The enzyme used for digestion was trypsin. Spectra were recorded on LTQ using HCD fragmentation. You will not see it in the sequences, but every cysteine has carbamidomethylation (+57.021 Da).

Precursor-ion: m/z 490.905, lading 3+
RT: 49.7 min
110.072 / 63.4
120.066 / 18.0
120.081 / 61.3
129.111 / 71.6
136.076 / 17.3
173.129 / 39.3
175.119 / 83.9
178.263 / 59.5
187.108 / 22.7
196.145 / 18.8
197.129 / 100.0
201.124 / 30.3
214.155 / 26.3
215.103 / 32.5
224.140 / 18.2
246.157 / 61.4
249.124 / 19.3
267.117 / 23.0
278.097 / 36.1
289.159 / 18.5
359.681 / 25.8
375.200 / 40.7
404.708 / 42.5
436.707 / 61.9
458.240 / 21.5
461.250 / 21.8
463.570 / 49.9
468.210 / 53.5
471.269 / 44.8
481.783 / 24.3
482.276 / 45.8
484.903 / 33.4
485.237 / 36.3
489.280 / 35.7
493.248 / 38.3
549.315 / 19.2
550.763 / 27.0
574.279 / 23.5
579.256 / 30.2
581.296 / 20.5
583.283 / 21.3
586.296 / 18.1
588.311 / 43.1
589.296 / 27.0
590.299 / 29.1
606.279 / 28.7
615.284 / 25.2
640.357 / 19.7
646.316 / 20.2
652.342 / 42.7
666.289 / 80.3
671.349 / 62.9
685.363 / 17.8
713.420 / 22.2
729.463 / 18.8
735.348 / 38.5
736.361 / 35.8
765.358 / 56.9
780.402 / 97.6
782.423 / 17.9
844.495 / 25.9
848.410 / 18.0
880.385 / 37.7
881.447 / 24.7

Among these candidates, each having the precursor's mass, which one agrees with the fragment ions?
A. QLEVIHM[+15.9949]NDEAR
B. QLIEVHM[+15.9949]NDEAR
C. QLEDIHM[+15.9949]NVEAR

Choice C (QLEDIHM[+15.9949]NVEAR). Matched b and y ions per candidate: 5 for A, 4 for B and 10 for C.

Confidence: 99%
Annotation: {"y1": 175.12, "y2": 246.16, "y3": 375.20, "y5": 588.31, "y6": 735.35, "y7^2": 436.71, "y8^2": 493.25, "y9^2": 550.76, "y10^2": 615.28, "b6": 736.36, "y6-CH4SO": 671.35, "y7-CH4SO^2": 404.71, "y8-CH4SO^2": 461.25, "y10-CH4SO^2": 583.28, "y10-H2O^2": 606.28, "b2-H2O": 224.14, "b4-H2O": 468.21, "b5-H2O": 581.30, "b6-H2O^2": 359.68, "a2": 214.16, "parent-H2O^3": 484.90, "immonium H": 110.07, "parent-H2O^3 13C": 485.24}